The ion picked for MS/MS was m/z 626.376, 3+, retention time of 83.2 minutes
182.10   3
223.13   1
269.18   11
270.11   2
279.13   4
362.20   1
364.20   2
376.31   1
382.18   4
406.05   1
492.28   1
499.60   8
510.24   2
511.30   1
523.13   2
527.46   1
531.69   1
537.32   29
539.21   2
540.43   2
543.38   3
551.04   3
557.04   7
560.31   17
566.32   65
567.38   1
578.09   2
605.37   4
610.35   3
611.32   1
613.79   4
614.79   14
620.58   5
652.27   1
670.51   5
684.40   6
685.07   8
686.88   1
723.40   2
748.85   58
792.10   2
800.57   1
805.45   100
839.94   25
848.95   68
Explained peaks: y1 (182.10), y2 (269.18), y3 (382.18), y4 (510.24), b4 (610.35), b5 (723.40), b8(2+) (523.13), b11(2+) (684.40), b12(2+) (748.85), b13(2+) (805.45), b14(2+) (848.95), y5-18 (605.37), b14-18(2+) or b14-17(2+) (839.94), prec-18(3+) (620.58), y4 13C (511.30), b4 13C (611.32)
Sequence: (+229.16)-IPGLLSPHPLLQLSY
How sure: 99%
PTMs: a TMT 6/10/11-plex tag on the N-terminus | Formula: C87[13C]4H146N19[15N]O22 | Theoretical neutral mass: 1876.1025 Da | Explained intensity: 61% | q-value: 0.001 | Protein match: Fatty acid synthase (FASN, P49327) | Location: 1256-1270 | Taxon: Homo sapiens | Precursor neutral mass: 1876.106 Da

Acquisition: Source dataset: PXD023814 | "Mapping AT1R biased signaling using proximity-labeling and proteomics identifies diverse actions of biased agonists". Organism: Homo sapiens. The sample: material: cells (streptavidin-enriched proximity-labeled proteins); genotype: doxycycline-inducible AT1R-APEX overexpression; extract: biotin-streptavidin enrichment; method: TMT multiplexed labeling, Orbitrap. Protein digestion was performed with trypsin. The experiment used CID for fragmentation. Fragment m/z values are accurate only to about 0.5.